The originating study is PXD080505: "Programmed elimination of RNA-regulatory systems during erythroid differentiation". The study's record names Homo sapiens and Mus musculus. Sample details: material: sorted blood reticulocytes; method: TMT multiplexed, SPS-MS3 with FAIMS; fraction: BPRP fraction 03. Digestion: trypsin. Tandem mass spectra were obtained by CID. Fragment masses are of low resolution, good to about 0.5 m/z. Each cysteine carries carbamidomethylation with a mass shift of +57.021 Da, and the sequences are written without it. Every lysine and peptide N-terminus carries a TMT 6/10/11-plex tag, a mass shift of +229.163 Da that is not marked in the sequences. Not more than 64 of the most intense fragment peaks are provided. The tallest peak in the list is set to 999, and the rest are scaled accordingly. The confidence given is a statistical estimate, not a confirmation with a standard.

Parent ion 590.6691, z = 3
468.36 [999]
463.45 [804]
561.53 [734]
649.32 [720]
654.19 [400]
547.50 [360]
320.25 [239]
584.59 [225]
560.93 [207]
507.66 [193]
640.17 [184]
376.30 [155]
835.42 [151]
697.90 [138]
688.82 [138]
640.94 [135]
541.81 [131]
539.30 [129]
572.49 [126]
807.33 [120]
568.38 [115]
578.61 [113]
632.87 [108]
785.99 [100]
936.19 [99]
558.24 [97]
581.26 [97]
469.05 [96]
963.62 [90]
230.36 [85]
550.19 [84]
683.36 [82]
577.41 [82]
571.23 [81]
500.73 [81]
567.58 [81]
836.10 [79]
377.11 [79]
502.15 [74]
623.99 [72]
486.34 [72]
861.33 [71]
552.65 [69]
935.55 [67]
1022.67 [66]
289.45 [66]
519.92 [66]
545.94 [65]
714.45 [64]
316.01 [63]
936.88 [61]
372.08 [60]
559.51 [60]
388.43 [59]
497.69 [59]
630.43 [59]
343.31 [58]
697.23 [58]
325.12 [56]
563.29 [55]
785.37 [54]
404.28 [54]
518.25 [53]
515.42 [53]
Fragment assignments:
m/z 325.12: y3++
m/z 343.31: b1
m/z 376.30: y1
m/z 404.28: b5++
m/z 463.45: y2
m/z 468.36: b6++
m/z 561.53: b7++
m/z 577.41: b3
m/z 584.59: precursor-H2O+++
m/z 649.32: y3
m/z 654.19: b8++
m/z 688.82: b9-H2O++
m/z 697.90: b9++
m/z 714.45: y9++
m/z 807.33: b5
m/z 835.42: y4
m/z 935.55: b6
m/z 963.62: y5
Putative IDs:
- LPHMVQWWSK (99%)
Formula: C79[13C]8H130N18[15N]2O17S
Theoretical neutral mass: 1768.9853 Da
Precursor mass error: +0.1 ppm
Share of listed intensity explained: 53%
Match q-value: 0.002
Source protein: 7-methylguanosine phosphate-specific 5'-nucleotidase (Nt5c3b, Q3UFY7)
Protein positions: 99-108
Organism: Mus musculus
Precursor neutral mass: 1768.985 Da
Residues whose order the peaks leave open: P2-H3, M4-V5